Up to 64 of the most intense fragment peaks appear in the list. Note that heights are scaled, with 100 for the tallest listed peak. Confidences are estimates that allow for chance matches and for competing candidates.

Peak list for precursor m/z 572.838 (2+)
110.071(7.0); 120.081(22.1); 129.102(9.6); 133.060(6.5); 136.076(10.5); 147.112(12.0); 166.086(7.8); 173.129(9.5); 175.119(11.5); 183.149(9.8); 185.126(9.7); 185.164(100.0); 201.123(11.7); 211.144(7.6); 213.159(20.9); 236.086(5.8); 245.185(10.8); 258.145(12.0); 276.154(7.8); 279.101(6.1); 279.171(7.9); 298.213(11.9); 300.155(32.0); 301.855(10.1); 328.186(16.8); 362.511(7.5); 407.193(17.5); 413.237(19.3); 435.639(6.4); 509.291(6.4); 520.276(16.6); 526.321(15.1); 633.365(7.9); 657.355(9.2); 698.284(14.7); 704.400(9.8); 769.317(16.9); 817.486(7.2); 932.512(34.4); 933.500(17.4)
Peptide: LVDLALLMEK
Est. probability: 99%
Other possibilities: none
Mods: none
Intensity explained: 59%
Cleavages seen: 8 of 9
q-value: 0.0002
Order not fixed by the main ion series: L1-V2
Assignments:
- y1, 147.112
- y2, 276.154
- y3, 407.193
- y4, 520.276
- y5, 633.365
- y6, 704.400
- y7, 817.486
- y8, 932.512
- b2, 213.159
- b3, 328.186
- y1-H2O, 129.102
- y2-H2O, 258.145
- a2, 185.164
- internal LA, 185.126
- internal LAL, 298.213
- internal DLA, 300.155
- internal DLAL, 413.237

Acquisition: Cleavage enzyme: trypsin. Instrument = Q Exactive; fragmentation = HCD.